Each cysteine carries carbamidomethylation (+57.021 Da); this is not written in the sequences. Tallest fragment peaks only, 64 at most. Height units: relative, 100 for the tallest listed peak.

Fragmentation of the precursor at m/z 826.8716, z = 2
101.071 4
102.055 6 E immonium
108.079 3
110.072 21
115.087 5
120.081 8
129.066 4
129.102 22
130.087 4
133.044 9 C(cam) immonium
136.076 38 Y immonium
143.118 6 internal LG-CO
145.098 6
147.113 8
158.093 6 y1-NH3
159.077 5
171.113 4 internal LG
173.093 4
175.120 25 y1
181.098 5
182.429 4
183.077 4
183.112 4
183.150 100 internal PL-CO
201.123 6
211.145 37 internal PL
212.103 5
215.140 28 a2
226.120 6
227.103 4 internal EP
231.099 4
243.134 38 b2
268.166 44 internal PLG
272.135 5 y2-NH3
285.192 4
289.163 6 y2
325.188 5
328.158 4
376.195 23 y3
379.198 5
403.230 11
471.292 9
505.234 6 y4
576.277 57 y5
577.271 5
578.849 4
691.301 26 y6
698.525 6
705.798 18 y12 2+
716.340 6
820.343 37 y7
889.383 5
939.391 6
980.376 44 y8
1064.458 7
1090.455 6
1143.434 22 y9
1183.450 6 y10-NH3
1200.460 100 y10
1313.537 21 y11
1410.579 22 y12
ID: IEPLGYCEDAESNR (near certain)
Modified residues: only the fixed ones
Formula: C68H105N19O27S
Calculated monoisotopic mass: 1651.7148 Da
Mass error: +8.4 ppm
Matched intensity: 78%
Source protein: PHD finger protein 3 (PHF3, Q92576)
Residues: 396-409
Measured neutral mass: 1651.729 Da

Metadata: The specimen is from Homo sapiens. Experimental condition: strain: HUVEC (primary human umbilical vein endothelial cells); material: endothelial cells; treatment: interleukin 1-beta; extract: nuclear protein fraction; method: label-free DDA, Q Exactive. Protease used: trypsin. The method of fragmentation was HCD.